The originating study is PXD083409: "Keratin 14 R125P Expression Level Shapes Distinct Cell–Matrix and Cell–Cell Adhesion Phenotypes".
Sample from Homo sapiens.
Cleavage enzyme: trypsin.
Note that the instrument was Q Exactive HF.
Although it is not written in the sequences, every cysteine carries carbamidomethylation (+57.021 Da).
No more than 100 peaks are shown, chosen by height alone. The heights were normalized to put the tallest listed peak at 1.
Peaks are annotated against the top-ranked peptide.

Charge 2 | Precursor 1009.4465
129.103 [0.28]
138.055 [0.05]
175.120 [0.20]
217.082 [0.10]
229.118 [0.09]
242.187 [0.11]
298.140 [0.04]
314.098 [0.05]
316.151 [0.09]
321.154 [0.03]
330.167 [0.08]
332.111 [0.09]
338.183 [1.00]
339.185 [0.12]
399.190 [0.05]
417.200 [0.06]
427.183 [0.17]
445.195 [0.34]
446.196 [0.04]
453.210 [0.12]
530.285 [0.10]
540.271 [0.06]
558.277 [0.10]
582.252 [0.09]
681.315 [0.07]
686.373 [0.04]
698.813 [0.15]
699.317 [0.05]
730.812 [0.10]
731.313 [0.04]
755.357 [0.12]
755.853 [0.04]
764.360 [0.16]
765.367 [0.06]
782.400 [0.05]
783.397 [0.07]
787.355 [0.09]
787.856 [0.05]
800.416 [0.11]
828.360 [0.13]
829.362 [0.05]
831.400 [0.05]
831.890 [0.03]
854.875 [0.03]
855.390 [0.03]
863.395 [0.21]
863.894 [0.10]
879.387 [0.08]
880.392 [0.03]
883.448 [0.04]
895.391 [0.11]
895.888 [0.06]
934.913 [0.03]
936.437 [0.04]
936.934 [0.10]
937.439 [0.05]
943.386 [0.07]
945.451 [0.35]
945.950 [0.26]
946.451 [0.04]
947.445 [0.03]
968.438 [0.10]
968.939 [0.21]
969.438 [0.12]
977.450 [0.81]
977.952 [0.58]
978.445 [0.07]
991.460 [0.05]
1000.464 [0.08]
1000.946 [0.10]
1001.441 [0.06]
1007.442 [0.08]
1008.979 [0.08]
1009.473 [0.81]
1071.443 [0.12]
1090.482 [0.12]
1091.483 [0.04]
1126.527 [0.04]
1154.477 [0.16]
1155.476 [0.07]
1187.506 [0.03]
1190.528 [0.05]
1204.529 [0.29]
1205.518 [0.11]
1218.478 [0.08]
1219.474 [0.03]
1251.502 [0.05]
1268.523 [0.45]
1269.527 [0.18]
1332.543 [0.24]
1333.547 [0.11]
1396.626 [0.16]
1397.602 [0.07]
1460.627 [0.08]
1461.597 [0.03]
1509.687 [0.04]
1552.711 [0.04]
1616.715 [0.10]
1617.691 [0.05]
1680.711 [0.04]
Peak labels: 175.12: y1, 217.08: int. SE, 229.12: b2, 242.19: int. LK, 298.14: b3-H2O, 314.10: int. DSE-H2O, 316.15: b3, 321.15: y2-NH3, 330.17: int. SEL, 332.11: int. DSE, 338.18: y2, 339.19: y2 iso1, 417.20: a4, 427.18: b4-H2O, 445.20: b4, 446.20: b4 iso1, 453.21: y3, 530.29: a5, 540.27: b5-H2O, 558.28: b5, 582.25: y4, 681.32: y5, 686.37: b6, 698.81: y11-CH4SO++, 699.32: y11-CH4SO++ iso1, 730.81: y11++, 731.31: y11++ iso1, 755.36: y12-CH4SO++, 755.85: y12-CH4SO++ iso1, 764.36: y6-CH4SO, 765.37: y6-CH4SO iso1, 782.40: b7-H2O, 783.40: b7-NH3, 787.36: y12++, 787.86: y12++ iso1, 800.42: b7, 828.36: y6, 829.36: y6 iso1, 863.40: y14-CH4SO++, 863.89: y14-CH4SO++ iso1, 879.39: y7-CH4SO, 880.39: y7-CH4SO iso1, 883.45: b8-CH4SO, 895.39: y14++, 895.89: y14++ iso1, 943.39: y7, 977.45: p-CH4SO++, 977.95: p-CH4SO++ iso1, 978.45: p-CH4SO++ iso2, 1007.44: y8-CH4SO, 1071.44: y8, 1154.48: y9-CH4SO, 1155.48: y9-CH4SO iso1, 1190.53: b10, 1218.48: y9, 1219.47: y9 iso1, 1268.52: y10-CH4SO, 1269.53: y10-CH4SO iso1, 1396.63: y11-CH4SO, 1460.63: y11, 1616.72: b14-CH4SO, 1680.71: b14
First choice: LDSELKNM(ox)QDM(ox)VEDYR (99%)
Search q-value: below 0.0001 | From protein: Keratin, type II cytoskeletal 1 (KRT1, P04264) | Protein positions: 252-267 | Taxon: Homo sapiens | Residues the ladder does not order: L1-D2